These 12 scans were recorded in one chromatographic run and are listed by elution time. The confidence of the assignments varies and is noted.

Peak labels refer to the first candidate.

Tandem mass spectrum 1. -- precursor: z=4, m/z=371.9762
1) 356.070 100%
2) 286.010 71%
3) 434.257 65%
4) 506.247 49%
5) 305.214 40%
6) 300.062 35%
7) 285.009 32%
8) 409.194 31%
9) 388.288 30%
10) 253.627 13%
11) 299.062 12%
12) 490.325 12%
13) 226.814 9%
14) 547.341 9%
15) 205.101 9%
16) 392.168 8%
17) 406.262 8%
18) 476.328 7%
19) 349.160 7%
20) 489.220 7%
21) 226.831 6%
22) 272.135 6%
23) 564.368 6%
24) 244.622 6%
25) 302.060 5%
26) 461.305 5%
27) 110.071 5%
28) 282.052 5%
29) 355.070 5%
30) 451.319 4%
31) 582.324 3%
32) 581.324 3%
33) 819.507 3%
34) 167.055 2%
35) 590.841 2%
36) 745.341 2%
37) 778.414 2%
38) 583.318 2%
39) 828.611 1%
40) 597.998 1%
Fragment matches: b1 at 434.257; y4 at 506.247; intact tag at 305.214; y3 at 409.194; y4++ at 253.627; b3++ at 490.325; b2 at 547.341; y3++ at 205.101; y3-NH3 at 392.168; a1 at 406.262; y4-NH3 at 489.220; y2 at 272.135; y4-H2O++ at 244.622; H immonium at 110.071
Shortlist:
  [+304.2071]-ELK[+304.2071]PHD[-18.0106]R (85%)
Explained intensity: 43%
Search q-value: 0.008
Residues the ladder does not order: D6-R7

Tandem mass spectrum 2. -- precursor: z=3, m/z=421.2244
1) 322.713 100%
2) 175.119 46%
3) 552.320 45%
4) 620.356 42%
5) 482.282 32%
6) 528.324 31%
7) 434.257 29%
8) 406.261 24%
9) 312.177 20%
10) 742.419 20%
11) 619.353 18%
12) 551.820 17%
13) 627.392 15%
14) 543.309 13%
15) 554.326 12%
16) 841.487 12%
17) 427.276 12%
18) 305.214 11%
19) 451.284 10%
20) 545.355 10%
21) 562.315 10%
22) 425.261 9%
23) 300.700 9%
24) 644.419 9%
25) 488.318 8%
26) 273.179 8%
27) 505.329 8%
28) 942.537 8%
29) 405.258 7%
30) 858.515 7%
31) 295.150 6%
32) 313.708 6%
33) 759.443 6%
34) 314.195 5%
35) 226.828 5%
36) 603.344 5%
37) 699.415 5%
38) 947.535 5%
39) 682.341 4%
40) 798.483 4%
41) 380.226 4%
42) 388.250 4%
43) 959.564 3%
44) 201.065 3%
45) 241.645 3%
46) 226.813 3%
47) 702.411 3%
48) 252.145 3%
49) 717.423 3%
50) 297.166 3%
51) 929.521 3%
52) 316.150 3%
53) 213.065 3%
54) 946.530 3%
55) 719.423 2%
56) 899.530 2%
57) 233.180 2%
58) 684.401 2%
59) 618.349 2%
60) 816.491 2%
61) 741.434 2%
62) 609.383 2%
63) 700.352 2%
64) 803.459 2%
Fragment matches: y1 at 175.119; y4 at 482.282; b1 at 434.257; a1 at 406.261; y2 at 312.177; intact tag at 305.214; b2 at 562.315; y3 at 425.261; y2-NH3 at 295.150; y4++ at 241.645; y5 at 700.352
Shortlist:
  [+304.2071]-EQW[+31.9898]GIHR (90%)
Explained intensity: 27%
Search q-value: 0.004
From protein: ATP synthase subunit beta (atpD, Q6MGM7)
Location: 111-117
Taxon: Bdellovibrio bacteriovorus
Residues the ladder does not order: none

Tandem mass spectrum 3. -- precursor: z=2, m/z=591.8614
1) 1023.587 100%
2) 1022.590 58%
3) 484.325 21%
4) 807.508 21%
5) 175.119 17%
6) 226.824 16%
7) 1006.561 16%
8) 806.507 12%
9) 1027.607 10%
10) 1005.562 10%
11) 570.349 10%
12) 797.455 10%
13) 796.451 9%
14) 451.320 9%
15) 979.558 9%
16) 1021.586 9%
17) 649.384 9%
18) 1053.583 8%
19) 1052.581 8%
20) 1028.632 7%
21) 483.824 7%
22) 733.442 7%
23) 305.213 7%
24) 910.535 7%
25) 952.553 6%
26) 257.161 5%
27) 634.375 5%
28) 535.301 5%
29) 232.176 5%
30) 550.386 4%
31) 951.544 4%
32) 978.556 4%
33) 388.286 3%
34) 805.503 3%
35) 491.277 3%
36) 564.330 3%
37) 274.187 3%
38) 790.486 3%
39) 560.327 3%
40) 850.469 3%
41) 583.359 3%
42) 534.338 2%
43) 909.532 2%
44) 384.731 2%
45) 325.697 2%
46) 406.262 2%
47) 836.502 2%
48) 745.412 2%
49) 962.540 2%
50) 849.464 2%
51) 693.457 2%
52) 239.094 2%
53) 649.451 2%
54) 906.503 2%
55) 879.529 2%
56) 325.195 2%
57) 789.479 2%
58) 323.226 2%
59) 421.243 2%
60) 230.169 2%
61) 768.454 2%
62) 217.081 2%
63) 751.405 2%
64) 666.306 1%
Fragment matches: y1 at 175.119; b4 13C at 797.455; b4 at 796.451; b3 at 649.384; y5++ at 483.824; intact tag at 305.213; y2-NH3 at 257.161; y2 at 274.187; y4 at 534.338; b5 at 909.532; a4 at 768.454; b2 at 217.081
Shortlist:
  TDK[+304.2071]FIVR (50%)

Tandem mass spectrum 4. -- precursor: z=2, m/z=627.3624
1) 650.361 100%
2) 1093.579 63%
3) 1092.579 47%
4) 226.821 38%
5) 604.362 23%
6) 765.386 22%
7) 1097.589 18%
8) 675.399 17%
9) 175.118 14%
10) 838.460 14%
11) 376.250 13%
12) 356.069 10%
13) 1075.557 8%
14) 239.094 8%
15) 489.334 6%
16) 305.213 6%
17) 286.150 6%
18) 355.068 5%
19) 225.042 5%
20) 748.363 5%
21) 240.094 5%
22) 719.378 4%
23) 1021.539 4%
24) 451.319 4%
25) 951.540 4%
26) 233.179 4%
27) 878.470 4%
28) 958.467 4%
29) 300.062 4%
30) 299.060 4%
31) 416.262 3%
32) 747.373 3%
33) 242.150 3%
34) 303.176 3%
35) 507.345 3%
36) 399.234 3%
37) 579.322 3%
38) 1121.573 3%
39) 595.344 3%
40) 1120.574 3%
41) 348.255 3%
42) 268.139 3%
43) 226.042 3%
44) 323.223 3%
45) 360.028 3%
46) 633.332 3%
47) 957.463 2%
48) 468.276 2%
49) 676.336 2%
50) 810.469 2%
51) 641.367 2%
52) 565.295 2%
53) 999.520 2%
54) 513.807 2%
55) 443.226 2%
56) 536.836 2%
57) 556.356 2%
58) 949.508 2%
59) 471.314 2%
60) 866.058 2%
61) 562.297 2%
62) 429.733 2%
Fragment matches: y5 at 650.361; b3 at 604.362; y6 at 765.386; b4 at 675.399; y1 at 175.118; b5 at 838.460; b1 at 376.250; b2 at 489.334; intact tag at 305.213; y2-NH3 at 286.150; y6-NH3 at 748.363; b6 at 951.540; y7 at 878.470; y3 at 416.262; int. LQ at 242.150; y2 at 303.176; y3-NH3 at 399.234; y4 at 579.322; a1 at 348.255; y5-NH3 at 633.332; a5 at 810.469; y4-NH3 at 562.297
Shortlist:
  [+304.2071]-ALN[+0.9840]AYLQR (99%)
Explained intensity: 47%
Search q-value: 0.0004
Residues the ladder does not order: none

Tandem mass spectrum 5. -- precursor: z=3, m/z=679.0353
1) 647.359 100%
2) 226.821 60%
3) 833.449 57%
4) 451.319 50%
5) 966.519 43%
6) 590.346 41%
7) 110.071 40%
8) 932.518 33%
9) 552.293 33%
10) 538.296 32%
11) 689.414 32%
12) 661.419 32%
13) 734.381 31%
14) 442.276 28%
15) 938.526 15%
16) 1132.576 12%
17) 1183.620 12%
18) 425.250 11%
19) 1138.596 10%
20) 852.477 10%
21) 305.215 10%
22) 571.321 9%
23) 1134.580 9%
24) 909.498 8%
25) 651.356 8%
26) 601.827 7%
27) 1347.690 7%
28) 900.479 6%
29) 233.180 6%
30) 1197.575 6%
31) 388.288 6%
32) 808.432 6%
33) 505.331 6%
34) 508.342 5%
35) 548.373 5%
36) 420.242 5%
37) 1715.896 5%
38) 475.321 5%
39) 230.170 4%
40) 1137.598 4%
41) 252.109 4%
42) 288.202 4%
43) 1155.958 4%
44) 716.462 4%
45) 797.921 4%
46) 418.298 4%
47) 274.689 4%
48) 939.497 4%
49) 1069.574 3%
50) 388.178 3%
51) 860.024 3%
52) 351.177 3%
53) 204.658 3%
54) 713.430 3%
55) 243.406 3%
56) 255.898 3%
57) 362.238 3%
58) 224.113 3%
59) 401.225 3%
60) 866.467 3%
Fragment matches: y7 at 833.449; b7 at 966.519; b3 at 590.346; H immonium at 110.071; y8 at 932.518; b8++ at 552.293; b4 at 689.414; a4 at 661.419; y6 at 734.381; y4 at 442.276; a7 at 938.526; y11 at 1183.620; y4-NH3 at 425.250; b5 at 852.477; intact tag at 305.215; y5 at 571.321; b6 at 909.498; b10++ at 651.356; b9++ at 601.827; b2 at 475.321; int. GGH at 252.109; y9 at 1069.574; int. GGHV at 351.177; b1 at 362.238
Shortlist:
  [+304.2071]-GLN[+0.9840]VYGGHVVYEPVAR (99%)
Explained intensity: 55%
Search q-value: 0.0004
From protein: Alanine dehydrogenase (alaDH, Q6MKC3)
Location: 342-357
Taxon: Bdellovibrio bacteriovorus
Residues the ladder does not order: P13-R16

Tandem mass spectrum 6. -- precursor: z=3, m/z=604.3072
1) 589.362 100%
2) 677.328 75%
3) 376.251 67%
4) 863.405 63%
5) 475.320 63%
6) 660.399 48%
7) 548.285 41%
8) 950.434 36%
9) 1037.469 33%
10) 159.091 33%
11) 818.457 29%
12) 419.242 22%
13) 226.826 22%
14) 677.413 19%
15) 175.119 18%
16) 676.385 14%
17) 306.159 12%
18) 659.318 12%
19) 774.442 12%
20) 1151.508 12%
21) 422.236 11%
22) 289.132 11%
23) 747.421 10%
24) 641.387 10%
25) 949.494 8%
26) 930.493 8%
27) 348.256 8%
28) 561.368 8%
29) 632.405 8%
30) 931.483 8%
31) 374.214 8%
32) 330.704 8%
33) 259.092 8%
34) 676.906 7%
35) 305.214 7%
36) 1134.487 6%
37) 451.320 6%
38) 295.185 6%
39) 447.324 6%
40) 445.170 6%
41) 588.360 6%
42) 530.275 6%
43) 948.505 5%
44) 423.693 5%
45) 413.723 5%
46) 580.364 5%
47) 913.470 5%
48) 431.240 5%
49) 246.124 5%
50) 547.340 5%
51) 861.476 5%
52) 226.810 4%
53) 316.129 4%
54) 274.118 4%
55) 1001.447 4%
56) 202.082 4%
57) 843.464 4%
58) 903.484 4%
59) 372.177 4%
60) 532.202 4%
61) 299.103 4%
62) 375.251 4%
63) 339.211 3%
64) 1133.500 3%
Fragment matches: b3 at 589.362; y5 at 677.328; b1 at 376.251; y6 at 863.405; b2 at 475.320; b4 at 660.399; y4 at 548.285; y7 at 950.434; y8 at 1037.469; W immonium at 159.091; y3 at 419.242; y1 at 175.119; y2 at 306.159; y5-H2O at 659.318; b5 at 774.442; y9 at 1151.508; y2-NH3 at 289.132; b7-H2O at 930.493; a1 at 348.256; a3 at 561.368; a4 at 632.405; b7-NH3 at 931.483; int. EE at 259.092; intact tag at 305.214; y9-NH3 at 1134.487; a2 at 447.324; int. WEE at 445.170; y4-H2O at 530.275; b7 at 948.505; y6-NH3++ at 423.693; int. SW-CO at 246.124; b6 at 861.476; int. WE at 316.129; int. SW at 274.118; int. NS at 202.082; b6-H2O at 843.464; int. EEI at 372.177; int. SWEE at 532.202; y9-H2O at 1133.500
Shortlist:
  [+304.2071]-AVNANSSWEEIMR (99%)
Explained intensity: 79%
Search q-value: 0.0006
From protein: Uncharacterized protein (Bd2778, Q6MJJ9)
Location: 47-59
Taxon: Bdellovibrio bacteriovorus
Residues the ladder does not order: none

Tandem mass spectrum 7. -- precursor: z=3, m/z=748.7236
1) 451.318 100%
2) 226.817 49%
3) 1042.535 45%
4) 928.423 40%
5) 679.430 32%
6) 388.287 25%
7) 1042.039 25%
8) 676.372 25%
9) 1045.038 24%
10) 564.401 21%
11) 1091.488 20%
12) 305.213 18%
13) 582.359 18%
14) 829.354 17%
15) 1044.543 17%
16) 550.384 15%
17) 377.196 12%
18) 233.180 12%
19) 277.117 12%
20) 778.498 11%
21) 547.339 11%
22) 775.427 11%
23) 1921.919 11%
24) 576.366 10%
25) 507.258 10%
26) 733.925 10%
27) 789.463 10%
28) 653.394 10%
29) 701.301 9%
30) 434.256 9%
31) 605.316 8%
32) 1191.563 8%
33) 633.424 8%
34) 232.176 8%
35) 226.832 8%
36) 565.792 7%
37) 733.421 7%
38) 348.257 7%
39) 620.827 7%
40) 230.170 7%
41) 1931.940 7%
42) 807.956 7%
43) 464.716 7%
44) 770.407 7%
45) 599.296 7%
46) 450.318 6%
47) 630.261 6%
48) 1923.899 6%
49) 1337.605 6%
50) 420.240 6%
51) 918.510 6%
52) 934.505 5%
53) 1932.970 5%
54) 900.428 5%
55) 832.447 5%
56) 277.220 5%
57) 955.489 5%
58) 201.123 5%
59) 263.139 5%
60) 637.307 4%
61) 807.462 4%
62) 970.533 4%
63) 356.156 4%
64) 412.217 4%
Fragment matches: y1 at 451.318; b9 at 928.423; y3 at 679.430; y2 at 564.401; b10 at 1091.488; intact tag at 305.213; b8 at 829.354; y4 at 778.498; b6 at 701.301; y12++ at 807.956; b9++ at 464.716; b5 at 630.261; a9 at 900.428
Shortlist:
  NTYHNAAGVYVFEVDLK[+304.2071] (99%)
Explained intensity: 35%
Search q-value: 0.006
From protein: Large ribosomal subunit protein uL23 (rplW, Q6MJ16)
Location: 14-30
Taxon: Bdellovibrio bacteriovorus
Residues the ladder does not order: N1-N5, A7-G8, V11-E13

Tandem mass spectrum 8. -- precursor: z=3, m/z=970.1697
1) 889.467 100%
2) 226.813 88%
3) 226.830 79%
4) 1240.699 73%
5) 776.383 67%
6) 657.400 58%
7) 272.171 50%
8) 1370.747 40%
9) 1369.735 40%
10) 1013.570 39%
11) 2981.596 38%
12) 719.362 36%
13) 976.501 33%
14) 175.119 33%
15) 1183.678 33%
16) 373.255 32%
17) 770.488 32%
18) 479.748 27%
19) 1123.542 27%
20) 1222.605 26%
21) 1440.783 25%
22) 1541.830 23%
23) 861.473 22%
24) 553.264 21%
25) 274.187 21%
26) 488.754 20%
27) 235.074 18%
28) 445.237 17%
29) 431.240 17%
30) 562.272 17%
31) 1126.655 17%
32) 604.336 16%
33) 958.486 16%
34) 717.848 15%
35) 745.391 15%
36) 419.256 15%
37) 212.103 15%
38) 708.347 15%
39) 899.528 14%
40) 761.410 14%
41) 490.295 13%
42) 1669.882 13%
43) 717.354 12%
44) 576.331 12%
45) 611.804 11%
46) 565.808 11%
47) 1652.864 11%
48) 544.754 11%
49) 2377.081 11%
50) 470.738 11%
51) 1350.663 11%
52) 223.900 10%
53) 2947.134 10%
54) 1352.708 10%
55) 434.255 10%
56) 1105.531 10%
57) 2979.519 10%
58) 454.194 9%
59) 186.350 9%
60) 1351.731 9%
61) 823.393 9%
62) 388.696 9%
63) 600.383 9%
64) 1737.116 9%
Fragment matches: b6 at 889.467; y12 at 1240.699; b5 at 776.383; y13 13C at 1370.747; y13 at 1369.735; y9 at 1013.570; b4 at 719.362; b7 at 976.501; y1 at 175.119; y11 at 1183.678; y7 at 770.488; b8 at 1123.542; y14 at 1440.783; y15 at 1541.830; a6 at 861.473; y2 at 274.187; int. SM[+15.9949] at 235.074; y10 at 1126.655; b3 at 604.336; b7-H2O at 958.486; b1 at 419.256; y8 at 899.528; b2 at 490.295; y16 at 1669.882; y16-NH3 at 1652.864; y13-NH3 at 1352.708; b8-H2O at 1105.531; y13-H2O at 1351.731
Shortlist:
  [+304.2071]-NANDGISM[+15.9949]IQTAEGGLNEVGNIIVR selected as M+3 (75%)
  [+304.2071]-NANDGISM[+15.9949]IQ[+0.9840]TAEGGLNEVGNIIVR selected as M+2 (15%)
A deamidated peptide is hard to tell from a heavier isotope of the unmodified one.
From protein: Flagellin (hag, Q6MI33)
Location: 67-91
Taxon: Bdellovibrio bacteriovorus

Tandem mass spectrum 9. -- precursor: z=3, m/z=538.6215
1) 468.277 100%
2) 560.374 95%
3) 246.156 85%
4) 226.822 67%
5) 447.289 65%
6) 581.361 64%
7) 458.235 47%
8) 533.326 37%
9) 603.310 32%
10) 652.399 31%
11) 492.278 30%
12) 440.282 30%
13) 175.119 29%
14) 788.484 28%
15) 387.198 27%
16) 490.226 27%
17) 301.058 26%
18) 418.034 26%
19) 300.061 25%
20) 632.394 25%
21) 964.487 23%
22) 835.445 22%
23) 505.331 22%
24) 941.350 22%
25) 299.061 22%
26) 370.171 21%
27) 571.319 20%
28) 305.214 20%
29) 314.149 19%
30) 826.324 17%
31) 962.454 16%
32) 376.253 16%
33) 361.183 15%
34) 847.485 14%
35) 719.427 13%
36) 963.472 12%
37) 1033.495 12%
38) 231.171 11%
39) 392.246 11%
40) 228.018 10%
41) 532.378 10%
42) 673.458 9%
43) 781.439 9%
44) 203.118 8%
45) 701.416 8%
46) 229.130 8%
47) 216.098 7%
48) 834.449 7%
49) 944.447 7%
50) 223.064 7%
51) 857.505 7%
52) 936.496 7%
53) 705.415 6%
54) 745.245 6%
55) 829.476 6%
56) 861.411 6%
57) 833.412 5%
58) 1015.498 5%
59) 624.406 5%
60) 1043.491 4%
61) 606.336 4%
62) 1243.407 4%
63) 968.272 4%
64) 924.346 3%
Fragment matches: b1 at 468.277; y2 at 246.156; b2 at 581.361; y5 at 603.310; b3 at 652.399; a1 at 440.282; y1 at 175.119; y4 at 490.226; intact tag at 305.214; y8 at 962.454; y3 at 361.183; y9 at 1033.495; b4 at 781.439; y2-NH3 at 229.130; y8-H2O at 944.447; y7 at 833.412; a3 at 624.406
Shortlist:
  [+304.2071]-YIAET[-18.0106]FLEDAR (85%)
Explained intensity: 36%
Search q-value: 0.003
Residues the ladder does not order: T5-F6

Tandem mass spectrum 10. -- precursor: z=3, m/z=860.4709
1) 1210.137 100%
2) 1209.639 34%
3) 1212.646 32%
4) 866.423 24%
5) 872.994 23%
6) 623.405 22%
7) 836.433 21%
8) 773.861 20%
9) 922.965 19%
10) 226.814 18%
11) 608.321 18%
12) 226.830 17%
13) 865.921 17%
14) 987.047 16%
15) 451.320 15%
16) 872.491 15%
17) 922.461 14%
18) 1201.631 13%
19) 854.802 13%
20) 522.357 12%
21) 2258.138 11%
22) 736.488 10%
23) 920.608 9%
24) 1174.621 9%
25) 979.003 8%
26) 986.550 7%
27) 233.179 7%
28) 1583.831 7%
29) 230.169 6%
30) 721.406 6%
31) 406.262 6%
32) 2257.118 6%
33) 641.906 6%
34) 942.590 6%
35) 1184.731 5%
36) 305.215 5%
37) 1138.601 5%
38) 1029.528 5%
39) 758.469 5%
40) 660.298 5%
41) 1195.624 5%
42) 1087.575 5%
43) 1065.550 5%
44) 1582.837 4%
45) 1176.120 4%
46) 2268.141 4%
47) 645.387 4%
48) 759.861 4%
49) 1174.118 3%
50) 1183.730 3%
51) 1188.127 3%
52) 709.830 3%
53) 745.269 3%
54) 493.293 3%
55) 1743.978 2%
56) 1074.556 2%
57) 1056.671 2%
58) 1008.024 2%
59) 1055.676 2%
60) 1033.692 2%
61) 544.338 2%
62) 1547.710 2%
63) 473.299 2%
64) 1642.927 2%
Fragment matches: -
Shortlist: none found

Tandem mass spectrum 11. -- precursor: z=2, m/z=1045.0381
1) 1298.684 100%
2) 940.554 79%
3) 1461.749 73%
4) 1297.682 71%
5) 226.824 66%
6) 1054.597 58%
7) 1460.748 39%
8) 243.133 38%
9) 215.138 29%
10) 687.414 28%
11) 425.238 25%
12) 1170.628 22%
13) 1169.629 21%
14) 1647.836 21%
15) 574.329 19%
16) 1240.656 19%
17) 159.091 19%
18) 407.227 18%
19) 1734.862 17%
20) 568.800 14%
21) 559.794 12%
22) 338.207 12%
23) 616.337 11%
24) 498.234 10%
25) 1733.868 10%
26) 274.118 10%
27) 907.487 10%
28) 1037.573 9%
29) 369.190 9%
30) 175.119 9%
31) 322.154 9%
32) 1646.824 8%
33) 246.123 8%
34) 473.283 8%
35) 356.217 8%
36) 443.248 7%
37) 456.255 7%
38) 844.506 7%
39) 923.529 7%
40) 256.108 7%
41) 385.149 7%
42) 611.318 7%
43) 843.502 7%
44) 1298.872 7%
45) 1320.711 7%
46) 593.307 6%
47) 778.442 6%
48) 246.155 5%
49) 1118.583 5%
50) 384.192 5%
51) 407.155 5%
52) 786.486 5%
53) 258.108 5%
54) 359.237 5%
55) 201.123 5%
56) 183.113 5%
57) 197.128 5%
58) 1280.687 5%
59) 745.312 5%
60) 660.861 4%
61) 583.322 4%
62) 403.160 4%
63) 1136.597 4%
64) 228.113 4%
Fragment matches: y13 13C at 1298.684; y9 at 940.554; y13 at 1297.682; y10 at 1054.597; y14 at 1460.748; b2 at 243.133; a2 at 215.138; y6 at 687.414; b4-H2O at 425.238; y11 13C at 1170.628; y11 at 1169.629; y5 at 574.329; y12 at 1240.656; W immonium at 159.091; y16 13C at 1734.862; b3-H2O at 338.207; y16 at 1733.868; int. SW at 274.118; y10-NH3 at 1037.573; y1 at 175.119; y15 at 1646.824; int. SW-CO at 246.123; y4 at 473.283; b3 at 356.217; b4 at 443.248; y4-NH3 at 456.255; y8 13C at 844.506; y9-NH3 at 923.529; int. SW-H2O at 256.108; b5-H2O at 611.318; y8 at 843.502; y2 at 246.155; int. YGAD at 407.155; y7 at 786.486; y3 at 359.237; int. LS at 201.123; int. LS-H2O at 183.113
Shortlist:
  EILSWYGADNPGVLTNLAR (99%)
Explained intensity: 69%
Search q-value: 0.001
From protein: fructose-bisphosphate aldolase (fba, Q6MKP8)
Location: 7-25
Taxon: Bdellovibrio bacteriovorus
Residues the ladder does not order: E1-I2

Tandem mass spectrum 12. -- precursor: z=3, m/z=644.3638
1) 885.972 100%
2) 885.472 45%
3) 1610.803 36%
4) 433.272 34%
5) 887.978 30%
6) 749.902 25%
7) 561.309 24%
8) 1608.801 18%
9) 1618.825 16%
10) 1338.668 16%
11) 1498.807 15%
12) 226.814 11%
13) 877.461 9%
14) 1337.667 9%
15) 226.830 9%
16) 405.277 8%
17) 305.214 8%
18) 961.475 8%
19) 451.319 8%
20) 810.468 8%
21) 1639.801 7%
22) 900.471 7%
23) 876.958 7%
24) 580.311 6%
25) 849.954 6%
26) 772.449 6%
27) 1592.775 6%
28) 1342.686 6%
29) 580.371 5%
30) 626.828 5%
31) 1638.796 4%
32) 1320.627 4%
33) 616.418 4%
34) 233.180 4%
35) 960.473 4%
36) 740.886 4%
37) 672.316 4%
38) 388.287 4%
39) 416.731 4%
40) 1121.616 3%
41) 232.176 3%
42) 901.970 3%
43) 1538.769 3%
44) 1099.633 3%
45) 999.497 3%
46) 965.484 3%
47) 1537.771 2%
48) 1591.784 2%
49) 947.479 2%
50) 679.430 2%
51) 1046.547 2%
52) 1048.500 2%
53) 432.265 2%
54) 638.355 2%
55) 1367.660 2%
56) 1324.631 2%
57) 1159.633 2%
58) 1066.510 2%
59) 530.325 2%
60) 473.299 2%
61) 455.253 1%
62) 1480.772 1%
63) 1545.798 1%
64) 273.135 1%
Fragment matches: b1 at 433.272; y10++ at 749.902; y10 at 1498.807; a1 at 405.277; intact tag at 305.214; y1 at 451.319; y4 at 810.468; y7++ at 580.311; b4 at 772.449; b7 at 1121.616; y5 at 947.479; y3 at 679.430; y6 at 1046.547; parent-H2O+++ at 638.355; y7 at 1159.633; b2 at 530.325; b10 at 1480.772
Shortlist:
  [+304.2071]-QPLELVDMVEK[+304.2071], carrying a sodium ion in place of a proton (+21.982 Da) at an undetermined site (90%)

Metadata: The peptides come from proteins digested with trypsin. Measured on Orbitrap Fusion Lumos.